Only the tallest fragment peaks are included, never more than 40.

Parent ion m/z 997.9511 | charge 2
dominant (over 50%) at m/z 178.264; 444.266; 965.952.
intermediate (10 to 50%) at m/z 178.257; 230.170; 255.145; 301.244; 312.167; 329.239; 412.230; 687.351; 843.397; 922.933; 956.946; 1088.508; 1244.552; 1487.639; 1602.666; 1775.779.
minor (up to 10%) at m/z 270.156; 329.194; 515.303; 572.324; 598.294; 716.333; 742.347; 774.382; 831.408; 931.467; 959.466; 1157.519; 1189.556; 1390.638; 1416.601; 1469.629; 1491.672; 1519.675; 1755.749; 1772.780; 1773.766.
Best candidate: [+229.1629]-VDAGDSGQETGSGEM[+15.9949]GPR, 0.99
PTMs: a TMT 6/10/11-plex tag on the N-terminus and oxidation on M15 | Formula: C75[13C]4H128N23[15N]O34S | Calculated mass: 1993.8850 Da | Precursor error: +1.3 ppm | Bond coverage: 13 of 17 | Protein's organism: Cricetulus griseus | Order not shown by the fragments: G11-G13, G16-R18
Fragment assignments: tag ion = 230.170, y2-NH3 = 255.145, a1 = 301.244, y3-NH3 = 312.167, y3 = 329.194, b1 = 329.239, y4-CH4SO = 412.230, b2 = 444.266, b3 = 515.303, b4 = 572.324, y6-CH4SO = 598.294, b5 = 687.351, y8-CH4SO = 742.347, b6 = 774.382, b7 = 831.408, y9-CH4SO = 843.397, a8 = 931.467, b8 = 959.466, precursor-CH4SO++ = 965.952, b9 = 1088.508, y12-CH4SO = 1157.519, b10 = 1189.556, y13-CH4SO = 1244.552, b13 = 1390.638, y15-CH4SO = 1416.601, y16-CH4SO = 1487.639, a14 = 1491.672, b14 = 1519.675, y17-CH4SO = 1602.666

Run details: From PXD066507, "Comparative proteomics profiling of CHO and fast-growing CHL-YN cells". Derived from Cricetulus griseus. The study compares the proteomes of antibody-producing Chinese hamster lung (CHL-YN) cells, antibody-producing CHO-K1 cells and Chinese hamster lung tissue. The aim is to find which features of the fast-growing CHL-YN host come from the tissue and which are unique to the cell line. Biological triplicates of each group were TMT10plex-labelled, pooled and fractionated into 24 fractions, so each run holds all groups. Recorded for this sample: tmt channels: CHO-K1-IgG cells, CHL-YN-IgG cells, lung tissue (triplicates); fraction: 24. Cleaved with trypsin. MS instrument: Orbitrap Fusion Lumos | fragmentation: HCD.